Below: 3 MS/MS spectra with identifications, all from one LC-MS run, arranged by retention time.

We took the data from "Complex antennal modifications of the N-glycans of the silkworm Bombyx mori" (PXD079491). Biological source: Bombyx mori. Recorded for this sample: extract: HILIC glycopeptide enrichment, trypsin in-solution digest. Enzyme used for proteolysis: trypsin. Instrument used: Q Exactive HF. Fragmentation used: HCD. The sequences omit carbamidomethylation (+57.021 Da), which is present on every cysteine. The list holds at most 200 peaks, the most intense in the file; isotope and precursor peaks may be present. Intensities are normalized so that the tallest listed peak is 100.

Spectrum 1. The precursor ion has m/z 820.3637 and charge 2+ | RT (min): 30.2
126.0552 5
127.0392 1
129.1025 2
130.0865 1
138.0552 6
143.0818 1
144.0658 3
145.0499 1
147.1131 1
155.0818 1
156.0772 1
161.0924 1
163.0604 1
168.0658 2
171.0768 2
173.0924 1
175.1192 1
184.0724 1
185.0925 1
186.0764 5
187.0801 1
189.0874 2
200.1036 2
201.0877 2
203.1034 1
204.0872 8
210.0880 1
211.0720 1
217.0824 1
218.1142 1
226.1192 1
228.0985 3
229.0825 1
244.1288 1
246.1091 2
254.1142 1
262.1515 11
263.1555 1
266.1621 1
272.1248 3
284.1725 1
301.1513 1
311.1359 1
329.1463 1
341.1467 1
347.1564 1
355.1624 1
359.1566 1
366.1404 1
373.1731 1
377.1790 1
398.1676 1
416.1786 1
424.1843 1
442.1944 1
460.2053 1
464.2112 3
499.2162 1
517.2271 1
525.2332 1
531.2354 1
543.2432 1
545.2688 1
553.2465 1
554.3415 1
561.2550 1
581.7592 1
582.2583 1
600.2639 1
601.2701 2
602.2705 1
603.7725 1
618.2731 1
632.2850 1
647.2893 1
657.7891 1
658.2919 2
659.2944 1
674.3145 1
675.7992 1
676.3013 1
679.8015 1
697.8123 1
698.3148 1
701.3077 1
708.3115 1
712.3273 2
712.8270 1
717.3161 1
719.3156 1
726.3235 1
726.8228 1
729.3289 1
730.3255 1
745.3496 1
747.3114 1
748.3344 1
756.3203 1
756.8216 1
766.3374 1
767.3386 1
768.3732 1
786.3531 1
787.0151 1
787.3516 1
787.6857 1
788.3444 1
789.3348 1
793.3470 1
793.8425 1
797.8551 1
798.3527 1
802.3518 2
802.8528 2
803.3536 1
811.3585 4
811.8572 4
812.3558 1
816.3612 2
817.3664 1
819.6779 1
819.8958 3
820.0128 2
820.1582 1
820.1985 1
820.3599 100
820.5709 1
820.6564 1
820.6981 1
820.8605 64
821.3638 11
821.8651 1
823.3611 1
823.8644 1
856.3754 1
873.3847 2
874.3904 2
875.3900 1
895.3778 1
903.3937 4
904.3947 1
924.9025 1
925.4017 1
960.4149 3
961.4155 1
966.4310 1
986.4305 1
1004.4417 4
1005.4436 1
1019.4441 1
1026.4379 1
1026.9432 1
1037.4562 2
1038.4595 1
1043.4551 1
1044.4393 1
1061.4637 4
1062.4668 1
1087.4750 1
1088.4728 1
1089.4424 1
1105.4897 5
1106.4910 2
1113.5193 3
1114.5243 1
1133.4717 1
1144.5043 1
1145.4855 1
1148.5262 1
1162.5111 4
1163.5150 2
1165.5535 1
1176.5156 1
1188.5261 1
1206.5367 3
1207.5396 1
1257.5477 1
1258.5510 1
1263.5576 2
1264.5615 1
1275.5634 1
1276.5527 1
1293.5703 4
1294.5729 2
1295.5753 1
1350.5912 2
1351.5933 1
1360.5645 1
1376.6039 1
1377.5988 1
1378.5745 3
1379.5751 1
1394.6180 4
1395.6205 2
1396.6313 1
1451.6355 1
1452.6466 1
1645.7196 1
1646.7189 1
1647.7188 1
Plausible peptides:
  TDGSNKYEAESSSHK - probable, 90%
Fragment annotation: 147.1131 -> y1+ +K, 284.1725 -> y2+ +H, 545.2688 -> y5+ +SSS, 674.3145 -> y6+ +E, 745.3496 -> y7+ +A, 1037.4562 -> y9+ +YE, 1165.5535 -> y10+ +K, 712.3273 -> y13++ +GSN, 217.0824 -> b2+ +TD, 766.3374 -> b7+, 895.3778 -> b8+ +E, 747.3114 -> b14++, 129.1025 -> y1-H2O+, 130.0865 -> y1-NH3+, 266.1621 -> y2-H2O+, 856.3754 -> y8-H2O+, 1019.4441 -> y9-H2O+, 1148.5262 -> y10-NH3+, 748.3344 -> b7-H2O+, 189.0874 -> a2+, 246.1091 -> a3+, 811.3585 -> prec-H2O++, 820.3599 -> prec++, 712.8270 -> y13++ 13C, 767.3386 -> b7+ 13C, 811.8572 -> prec-H2O++ 13C, 812.3558 -> prec-H2O++ 13C2, 1038.4595 -> y9+ 13C

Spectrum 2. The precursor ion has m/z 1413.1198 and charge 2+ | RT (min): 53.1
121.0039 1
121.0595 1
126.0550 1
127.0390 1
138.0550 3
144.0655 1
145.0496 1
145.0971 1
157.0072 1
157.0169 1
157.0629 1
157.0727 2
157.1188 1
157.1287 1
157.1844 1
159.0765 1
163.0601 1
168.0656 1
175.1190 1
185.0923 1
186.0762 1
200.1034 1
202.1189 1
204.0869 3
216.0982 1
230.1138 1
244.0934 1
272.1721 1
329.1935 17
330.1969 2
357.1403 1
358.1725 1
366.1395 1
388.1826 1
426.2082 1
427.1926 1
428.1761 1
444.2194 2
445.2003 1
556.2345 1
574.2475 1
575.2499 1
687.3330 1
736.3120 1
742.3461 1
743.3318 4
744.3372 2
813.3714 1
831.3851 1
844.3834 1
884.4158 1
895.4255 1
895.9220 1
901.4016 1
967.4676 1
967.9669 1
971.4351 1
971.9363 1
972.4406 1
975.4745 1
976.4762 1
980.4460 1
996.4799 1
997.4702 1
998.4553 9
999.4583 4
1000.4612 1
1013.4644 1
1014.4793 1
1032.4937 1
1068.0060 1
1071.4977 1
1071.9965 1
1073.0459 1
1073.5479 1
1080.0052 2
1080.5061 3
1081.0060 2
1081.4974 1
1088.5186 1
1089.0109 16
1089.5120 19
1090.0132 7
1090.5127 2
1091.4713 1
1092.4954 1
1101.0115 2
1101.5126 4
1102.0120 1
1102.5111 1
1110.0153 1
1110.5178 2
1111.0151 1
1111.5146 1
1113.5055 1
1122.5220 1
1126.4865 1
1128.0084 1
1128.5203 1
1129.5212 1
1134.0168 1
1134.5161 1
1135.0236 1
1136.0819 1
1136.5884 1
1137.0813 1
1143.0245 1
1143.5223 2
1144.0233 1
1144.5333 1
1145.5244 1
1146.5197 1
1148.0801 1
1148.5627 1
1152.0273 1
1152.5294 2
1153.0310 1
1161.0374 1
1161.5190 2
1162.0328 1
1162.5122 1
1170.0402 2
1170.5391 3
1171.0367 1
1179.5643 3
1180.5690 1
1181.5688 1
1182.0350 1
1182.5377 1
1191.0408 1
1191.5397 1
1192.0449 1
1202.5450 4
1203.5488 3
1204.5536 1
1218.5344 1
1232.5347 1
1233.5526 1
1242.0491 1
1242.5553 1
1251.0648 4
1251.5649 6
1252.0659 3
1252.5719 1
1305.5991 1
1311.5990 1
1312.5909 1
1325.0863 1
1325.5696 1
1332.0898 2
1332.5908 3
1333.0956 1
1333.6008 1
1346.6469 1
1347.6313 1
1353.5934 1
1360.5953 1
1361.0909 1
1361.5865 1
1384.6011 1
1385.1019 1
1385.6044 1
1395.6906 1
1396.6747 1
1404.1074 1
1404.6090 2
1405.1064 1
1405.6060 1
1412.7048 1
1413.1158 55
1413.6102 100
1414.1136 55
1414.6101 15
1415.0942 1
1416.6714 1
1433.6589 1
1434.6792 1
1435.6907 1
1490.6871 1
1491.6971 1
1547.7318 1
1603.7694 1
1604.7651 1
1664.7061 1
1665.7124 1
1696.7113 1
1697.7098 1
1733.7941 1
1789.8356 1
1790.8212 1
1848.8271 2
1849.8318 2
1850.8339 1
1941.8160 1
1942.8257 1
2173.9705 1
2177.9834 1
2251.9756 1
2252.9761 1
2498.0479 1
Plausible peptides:
  SAAQSEPAAASSAPDHDAPGEAASGGATADAS - probable, 90%
Fragment annotation: 736.3120 -> y9+, 1161.5190 -> y14+, 1232.5347 -> y15+ +A, 1696.7113 -> y19+, 1941.8160 -> y22+ +SSA, 2251.9756 -> y26+, 1126.4865 -> y26++, 159.0765 -> b2+ +SA, 230.1138 -> b3+ +A, 358.1725 -> b4+ +Q, 445.2003 -> b5+ +S, 574.2475 -> b6+ +E, 742.3461 -> b8+ +PA, 813.3714 -> b9+ +A, 884.4158 -> b10+ +A, 971.4351 -> b11+ +S, 1664.7061 -> b18+, 1325.0863 -> b30++, 1360.5953 -> b31++ +A, 1325.5696 -> y30-NH3++, 427.1926 -> b5-H2O+, 428.1761 -> b5-NH3+, 556.2345 -> b6-H2O+, 901.4016 -> b20-NH3++, 202.1189 -> a3+, 1404.1074 -> prec-H2O++, 1413.1158 -> prec++, 575.2499 -> b6+ 13C, 972.4406 -> b11+ 13C, 1162.5122 -> y14+ 13C, 1361.0909 -> b31++ 13C, 1361.5865 -> b31++ 13C2, 1404.6090 -> prec-H2O++ 13C, 1405.1064 -> prec-H2O++ 13C2, 1405.6060 -> prec-H2O++ 13C3, 1413.6102 -> prec++ 13C, 1414.1136 -> prec++ 13C2, 1414.6101 -> prec++ 13C3, 1665.7124 -> b18+ 13C, 1697.7098 -> y19+ 13C, 1942.8257 -> y22+ 13C, 2252.9761 -> y26+ 13C

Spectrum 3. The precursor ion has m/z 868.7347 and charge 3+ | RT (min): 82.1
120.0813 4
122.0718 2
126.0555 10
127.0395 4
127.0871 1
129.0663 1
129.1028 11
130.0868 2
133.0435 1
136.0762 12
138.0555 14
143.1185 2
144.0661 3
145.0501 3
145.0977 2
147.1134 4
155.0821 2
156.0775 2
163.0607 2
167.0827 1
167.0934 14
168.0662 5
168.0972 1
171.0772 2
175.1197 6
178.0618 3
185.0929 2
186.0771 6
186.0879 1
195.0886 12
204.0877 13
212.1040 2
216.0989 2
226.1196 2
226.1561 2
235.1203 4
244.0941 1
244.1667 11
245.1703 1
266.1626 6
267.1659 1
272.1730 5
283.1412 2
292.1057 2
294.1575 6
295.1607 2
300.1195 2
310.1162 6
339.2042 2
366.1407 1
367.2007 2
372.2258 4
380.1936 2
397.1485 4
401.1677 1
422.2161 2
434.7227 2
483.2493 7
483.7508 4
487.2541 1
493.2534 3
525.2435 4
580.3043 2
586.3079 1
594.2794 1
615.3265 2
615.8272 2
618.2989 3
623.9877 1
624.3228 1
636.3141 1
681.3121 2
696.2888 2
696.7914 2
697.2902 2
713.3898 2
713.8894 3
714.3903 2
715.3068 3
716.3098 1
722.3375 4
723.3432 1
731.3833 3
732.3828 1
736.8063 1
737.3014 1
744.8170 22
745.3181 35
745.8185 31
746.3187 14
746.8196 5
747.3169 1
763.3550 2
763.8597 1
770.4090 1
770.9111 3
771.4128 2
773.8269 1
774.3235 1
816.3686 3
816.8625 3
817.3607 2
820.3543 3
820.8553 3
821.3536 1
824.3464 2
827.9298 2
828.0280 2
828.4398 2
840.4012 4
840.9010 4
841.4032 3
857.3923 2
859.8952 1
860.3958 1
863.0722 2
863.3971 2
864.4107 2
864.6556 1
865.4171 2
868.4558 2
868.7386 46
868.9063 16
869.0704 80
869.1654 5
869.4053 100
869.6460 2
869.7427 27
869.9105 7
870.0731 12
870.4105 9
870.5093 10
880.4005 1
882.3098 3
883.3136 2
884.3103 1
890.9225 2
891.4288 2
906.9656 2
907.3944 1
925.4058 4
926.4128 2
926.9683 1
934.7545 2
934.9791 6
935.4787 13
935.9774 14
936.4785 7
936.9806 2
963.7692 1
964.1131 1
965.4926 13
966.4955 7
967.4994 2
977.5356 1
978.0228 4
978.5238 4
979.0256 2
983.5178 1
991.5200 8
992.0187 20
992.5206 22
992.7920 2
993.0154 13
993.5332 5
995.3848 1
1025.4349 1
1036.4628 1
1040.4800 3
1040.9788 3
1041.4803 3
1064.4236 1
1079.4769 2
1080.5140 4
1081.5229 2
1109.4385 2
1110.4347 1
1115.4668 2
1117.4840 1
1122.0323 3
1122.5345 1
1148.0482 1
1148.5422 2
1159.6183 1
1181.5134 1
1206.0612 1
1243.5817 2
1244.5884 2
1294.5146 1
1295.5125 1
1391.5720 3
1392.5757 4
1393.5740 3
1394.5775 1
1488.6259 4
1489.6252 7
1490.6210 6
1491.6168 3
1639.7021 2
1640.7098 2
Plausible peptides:
  GHDSKPSDTPGPNAYDPHLMDGAPK - confident, 99%
Fragment annotation: 147.1134 -> y1+ +K, 244.1667 -> y2+ +P, 372.2258 -> y4+ +GA, 487.2541 -> y5+ +D, 618.2989 -> y6+ +M, 731.3833 -> y7+ +L, 434.7227 -> y8++ +H, 965.4926 -> y9+ +P, 483.2493 -> y9++, 1080.5140 -> y10+ +D, 1243.5817 -> y11+ +Y, 763.3550 -> y14++ +PNA, 840.4012 -> y16++ +PG, 890.9225 -> y17++ +T, 1040.4800 -> y20++ +PSD, 1148.0482 -> y22++ +SK, 195.0886 -> b2+ +GH, 310.1162 -> b3+ +D, 397.1485 -> b4+ +S, 525.2435 -> b5+ +K, 925.4058 -> b9+, 1079.4769 -> b11+ +PG, 681.3121 -> b14++ +PNA, 1639.7021 -> b16+ +YD, 820.3543 -> b16++, 129.1028 -> y1-H2O+, 130.0868 -> y1-NH3+, 226.1561 -> y2-H2O+, 292.1057 -> b3-H2O+, 907.3944 -> b9-H2O+, 167.0934 -> a2+, 868.7386 -> prec+++, 226.1196 -> internal GAP, 244.0941 -> internal DGA, 283.1412 -> internal PNA, 300.1195 -> internal PSD, 401.1677 -> internal PSDT, 136.0762 -> Y immonium, 168.0972 -> a2+ 13C, 245.1703 -> y2+ 13C, 483.7508 -> y9++ 13C, 732.3828 -> y7+ 13C, 763.8597 -> y14++ 13C, 820.8553 -> b16++ 13C, 821.3536 -> b16++ 13C2, 840.9010 -> y16++ 13C, 841.4032 -> y16++ 13C2, 869.0704 -> prec+++ 13C, 869.4053 -> prec+++ 13C2, 869.7427 -> prec+++ 13C3, 891.4288 -> y17++ 13C, 926.4128 -> b9+ 13C, 966.4955 -> y9+ 13C, 967.4994 -> y9+ 13C2, 1040.9788 -> y20++ 13C, 1041.4803 -> y20++ 13C2, 1081.5229 -> y10+ 13C, 1148.5422 -> y22++ 13C, 1244.5884 -> y11+ 13C, 1640.7098 -> b16+ 13C